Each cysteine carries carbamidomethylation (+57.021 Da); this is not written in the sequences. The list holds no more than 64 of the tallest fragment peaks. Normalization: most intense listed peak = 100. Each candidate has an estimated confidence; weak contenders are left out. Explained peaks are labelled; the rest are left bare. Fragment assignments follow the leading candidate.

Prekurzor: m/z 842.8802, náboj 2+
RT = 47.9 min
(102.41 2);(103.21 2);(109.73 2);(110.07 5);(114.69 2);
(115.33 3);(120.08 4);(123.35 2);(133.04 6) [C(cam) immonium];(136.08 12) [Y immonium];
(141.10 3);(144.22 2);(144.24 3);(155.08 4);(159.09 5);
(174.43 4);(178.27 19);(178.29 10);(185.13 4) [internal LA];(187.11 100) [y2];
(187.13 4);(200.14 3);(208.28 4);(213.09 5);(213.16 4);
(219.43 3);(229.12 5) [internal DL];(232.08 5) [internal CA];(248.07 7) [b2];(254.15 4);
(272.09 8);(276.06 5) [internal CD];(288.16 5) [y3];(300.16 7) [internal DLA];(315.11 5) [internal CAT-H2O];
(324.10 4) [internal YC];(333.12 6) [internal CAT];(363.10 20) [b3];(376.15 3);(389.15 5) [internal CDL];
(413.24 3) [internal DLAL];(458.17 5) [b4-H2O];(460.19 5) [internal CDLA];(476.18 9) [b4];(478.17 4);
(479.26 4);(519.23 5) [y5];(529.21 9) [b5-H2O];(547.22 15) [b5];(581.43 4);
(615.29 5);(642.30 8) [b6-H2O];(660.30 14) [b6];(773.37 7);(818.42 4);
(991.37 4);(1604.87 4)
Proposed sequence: SCDLALLETYCATPA
Probability: 99%
PTMs: only the fixed ones
Elemental formula: C71H113N17O26S2
Precursor error: -1.5 ppm
Matched intensity: 65%
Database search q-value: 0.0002
Precursor neutral mass: 1683.746 Da
Peptide ends: one end was not made by the enzyme
Residues whose order the peaks leave open: S1-C2, L7-Y10, C11-A12, P14-A15

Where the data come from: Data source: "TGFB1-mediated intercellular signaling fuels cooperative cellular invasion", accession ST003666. Sample species: Homo sapiens. Sample conditions: material: conditioned medium; strain: leader subpopulation. Enzymatic digestion was performed using trypsin. The spectra come from Thermo Orbitrap Fusion Lumos Tribrid, and fragmentation was by HCD.